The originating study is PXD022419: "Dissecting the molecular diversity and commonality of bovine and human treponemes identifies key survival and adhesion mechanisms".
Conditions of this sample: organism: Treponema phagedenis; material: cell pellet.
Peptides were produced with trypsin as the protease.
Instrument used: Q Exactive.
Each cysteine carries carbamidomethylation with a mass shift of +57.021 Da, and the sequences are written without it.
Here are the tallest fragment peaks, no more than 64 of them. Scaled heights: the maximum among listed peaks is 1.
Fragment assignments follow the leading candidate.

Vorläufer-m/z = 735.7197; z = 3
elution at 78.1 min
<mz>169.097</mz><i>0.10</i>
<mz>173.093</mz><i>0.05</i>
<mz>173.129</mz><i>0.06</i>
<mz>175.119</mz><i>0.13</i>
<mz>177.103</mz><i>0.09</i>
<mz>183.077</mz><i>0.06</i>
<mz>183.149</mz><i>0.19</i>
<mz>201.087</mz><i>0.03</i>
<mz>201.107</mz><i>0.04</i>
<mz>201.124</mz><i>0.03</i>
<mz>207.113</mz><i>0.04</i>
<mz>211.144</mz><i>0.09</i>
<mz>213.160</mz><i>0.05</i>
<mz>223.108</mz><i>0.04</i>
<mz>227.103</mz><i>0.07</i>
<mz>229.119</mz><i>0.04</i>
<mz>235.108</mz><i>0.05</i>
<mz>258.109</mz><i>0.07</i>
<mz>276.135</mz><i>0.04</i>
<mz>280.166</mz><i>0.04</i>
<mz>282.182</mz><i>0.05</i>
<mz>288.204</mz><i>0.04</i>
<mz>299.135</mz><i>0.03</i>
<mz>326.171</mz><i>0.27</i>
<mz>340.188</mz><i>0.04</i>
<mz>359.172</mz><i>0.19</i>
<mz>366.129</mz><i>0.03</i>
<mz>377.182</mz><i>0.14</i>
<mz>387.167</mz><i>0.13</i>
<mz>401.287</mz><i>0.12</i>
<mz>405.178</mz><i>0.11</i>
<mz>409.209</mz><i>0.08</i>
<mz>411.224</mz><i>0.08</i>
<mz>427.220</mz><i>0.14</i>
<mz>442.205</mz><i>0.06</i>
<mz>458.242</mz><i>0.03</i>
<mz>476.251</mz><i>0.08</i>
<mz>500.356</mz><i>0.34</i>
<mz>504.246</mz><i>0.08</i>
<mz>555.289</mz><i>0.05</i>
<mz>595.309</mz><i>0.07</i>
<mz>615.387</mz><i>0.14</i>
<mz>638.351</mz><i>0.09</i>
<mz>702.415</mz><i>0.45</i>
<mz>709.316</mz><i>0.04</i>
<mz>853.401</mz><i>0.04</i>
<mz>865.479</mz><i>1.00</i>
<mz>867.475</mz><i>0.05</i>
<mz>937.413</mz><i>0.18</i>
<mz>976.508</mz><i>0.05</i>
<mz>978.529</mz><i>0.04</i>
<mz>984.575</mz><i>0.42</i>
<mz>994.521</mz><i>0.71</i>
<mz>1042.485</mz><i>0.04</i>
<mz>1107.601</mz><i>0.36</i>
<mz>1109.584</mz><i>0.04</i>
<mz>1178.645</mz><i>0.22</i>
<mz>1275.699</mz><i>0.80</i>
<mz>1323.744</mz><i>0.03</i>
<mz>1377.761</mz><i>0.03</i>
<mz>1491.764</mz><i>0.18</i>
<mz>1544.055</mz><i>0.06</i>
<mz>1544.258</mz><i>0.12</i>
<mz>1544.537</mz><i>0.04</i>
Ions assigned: y1 +R at 175.12, y2 +L at 288.20, y3 +L at 401.29, y4 +V at 500.36, y5 +D at 615.39, y6 +S at 702.42, y7 +Y at 865.48, y8 +E at 994.52, y9 +L at 1107.60, y10 +A at 1178.65, y11 +P at 1275.70, y11^2+ at 638.35, y13 +DT at 1491.76, b2 +EA at 201.09, b3 +G at 258.11, b4 +F at 405.18, b5 +V at 504.25, y8-H2O at 976.51, b2-H2O at 183.08, b4-H2O at 387.17, a2 at 173.09, a4 at 377.18, a5 at 476.25, int. PA at 169.10, int. PI-CO at 183.15, int. ID-CO at 201.12, int. PI at 211.14, int. VL at 213.16, int. ID at 229.12, int. AGF at 276.14, int. PAL at 282.18, int. PID at 326.17, int. YSD at 366.13, int. PALE at 411.22, int. PIDT at 427.22, int. PIDTPA at 595.31
Interpretation: EAGFVPIDTPALEYSDVLLR - 99%
Monoisotopic mass: 2204.1365 Da
Precursor mass error: +0.3 ppm
Bonds covered: 16 of 19
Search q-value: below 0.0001
Observed mass: 2204.137 Da
Order taken from the database: E1-A2, P6-I7, D8-T9